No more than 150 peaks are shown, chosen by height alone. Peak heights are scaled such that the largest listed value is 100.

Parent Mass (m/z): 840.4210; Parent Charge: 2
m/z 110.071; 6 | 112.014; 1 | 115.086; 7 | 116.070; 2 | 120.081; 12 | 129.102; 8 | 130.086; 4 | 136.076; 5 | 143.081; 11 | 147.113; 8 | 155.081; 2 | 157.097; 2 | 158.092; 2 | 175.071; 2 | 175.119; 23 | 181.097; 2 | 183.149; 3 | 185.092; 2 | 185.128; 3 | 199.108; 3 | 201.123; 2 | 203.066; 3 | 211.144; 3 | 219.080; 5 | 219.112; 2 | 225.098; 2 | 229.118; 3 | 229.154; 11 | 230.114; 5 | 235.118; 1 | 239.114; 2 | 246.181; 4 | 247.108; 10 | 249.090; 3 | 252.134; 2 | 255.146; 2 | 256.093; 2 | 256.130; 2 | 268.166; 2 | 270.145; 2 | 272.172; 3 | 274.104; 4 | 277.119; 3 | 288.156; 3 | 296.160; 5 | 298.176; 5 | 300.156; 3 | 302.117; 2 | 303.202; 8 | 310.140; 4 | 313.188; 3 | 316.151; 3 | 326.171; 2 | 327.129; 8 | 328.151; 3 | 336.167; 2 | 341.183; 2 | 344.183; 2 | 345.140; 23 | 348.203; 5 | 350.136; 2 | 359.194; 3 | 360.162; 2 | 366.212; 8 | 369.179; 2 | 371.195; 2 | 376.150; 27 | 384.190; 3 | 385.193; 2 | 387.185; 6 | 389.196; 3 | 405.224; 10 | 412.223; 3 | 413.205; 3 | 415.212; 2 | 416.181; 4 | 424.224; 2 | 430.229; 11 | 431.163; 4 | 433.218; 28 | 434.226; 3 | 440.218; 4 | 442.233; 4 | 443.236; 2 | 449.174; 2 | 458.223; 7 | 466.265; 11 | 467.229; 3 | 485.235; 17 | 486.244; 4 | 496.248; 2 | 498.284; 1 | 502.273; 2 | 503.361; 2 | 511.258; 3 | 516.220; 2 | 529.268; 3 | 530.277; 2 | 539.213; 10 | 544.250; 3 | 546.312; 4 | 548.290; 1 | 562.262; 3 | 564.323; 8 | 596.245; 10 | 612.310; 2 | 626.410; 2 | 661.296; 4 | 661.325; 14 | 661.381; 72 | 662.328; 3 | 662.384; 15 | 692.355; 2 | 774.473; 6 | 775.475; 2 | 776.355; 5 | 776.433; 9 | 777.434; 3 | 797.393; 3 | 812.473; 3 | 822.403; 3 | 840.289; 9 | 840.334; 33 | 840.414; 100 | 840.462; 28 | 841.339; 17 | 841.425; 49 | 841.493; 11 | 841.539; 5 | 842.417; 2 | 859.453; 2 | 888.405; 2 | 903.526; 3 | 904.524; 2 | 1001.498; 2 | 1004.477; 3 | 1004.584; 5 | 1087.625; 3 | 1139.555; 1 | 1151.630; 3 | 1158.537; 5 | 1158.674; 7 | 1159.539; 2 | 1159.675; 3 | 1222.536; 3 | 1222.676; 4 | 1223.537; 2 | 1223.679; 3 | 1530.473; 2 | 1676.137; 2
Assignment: AASDIAM(+15.99)TELPPTHPI [secure, 99%]
Modifications: oxidation on M7
Formula: C73H118N18O25S
Monoisotopic mass: 1678.8236 Da
Intensity explained: 22%
Bonds covered: 7 of 15
From protein: 14-3-3 protein epsilon (YWHAE, P62258)
Precursor neutral mass: 1678.827 Da
Residues whose order the peaks leave open: M7-T13, P15-I16
Ions assigned: 110.071 immonium H, 115.086 a2, 143.081 b2, 211.144 y2-H2O, 229.154 y2, 230.114 b3, 327.129 b4-H2O, 345.140 b4, 348.203 y3-H2O, 366.212 y3, 430.229 a5, 440.218 b5-H2O, 458.223 b5, 511.258 b6-H2O, 529.268 b6, 840.414 parent++

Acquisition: The biological material was derived from Homo sapiens. Sample details: clinical group: histologically normal; time: adult; material: frontal cortex; extract: basic reversed-phase peptide fractionation; method: basic reversed-phase fractionation, LTQ Orbitrap Elite; fraction: 22. Method used for fragmentation: HCD.